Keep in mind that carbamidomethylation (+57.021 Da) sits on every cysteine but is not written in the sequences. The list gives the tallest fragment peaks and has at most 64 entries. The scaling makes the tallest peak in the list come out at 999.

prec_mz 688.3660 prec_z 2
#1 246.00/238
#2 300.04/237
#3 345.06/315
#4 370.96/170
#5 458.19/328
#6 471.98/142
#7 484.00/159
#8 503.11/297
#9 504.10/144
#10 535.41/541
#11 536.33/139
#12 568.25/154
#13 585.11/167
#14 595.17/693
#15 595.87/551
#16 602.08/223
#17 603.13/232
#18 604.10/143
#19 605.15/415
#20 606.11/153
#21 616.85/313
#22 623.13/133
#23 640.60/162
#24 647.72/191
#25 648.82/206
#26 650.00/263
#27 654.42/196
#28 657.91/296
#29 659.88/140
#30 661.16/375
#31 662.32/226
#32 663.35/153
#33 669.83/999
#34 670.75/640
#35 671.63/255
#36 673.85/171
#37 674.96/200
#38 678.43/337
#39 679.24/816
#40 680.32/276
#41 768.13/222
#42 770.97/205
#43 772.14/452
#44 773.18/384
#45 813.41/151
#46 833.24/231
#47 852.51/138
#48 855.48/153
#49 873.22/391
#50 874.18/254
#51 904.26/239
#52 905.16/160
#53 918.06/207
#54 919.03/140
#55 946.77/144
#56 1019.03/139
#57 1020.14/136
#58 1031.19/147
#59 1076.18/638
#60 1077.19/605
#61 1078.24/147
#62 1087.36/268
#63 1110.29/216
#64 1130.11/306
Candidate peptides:
1. DAIGDADLFLVAR - very strong
Elemental formula: C61H98N16O20; Calculated mass: 1374.7143 Da; Intensity explained: 33%; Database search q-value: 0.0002; Precursor neutral mass: 1374.717 Da
Fragment assignments:
246.00 → y2
300.04 → b3
345.06 → y3
458.19 → y4
471.98 → b5
595.17 → y11++
605.15 → y5
606.11 → y5 isotope
657.91 → b7
679.24 → prec-H2O++
770.97 → b8
833.24 → y7
904.26 → y8
905.16 → y8 isotope
918.06 → b9
919.03 → b9 isotope
1031.19 → b10
1076.18 → y10
1130.11 → b11

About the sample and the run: Peptides were produced with trypsin as the protease. Fragmentation was done with CID. Fragment m/z values are accurate only to about 0.5.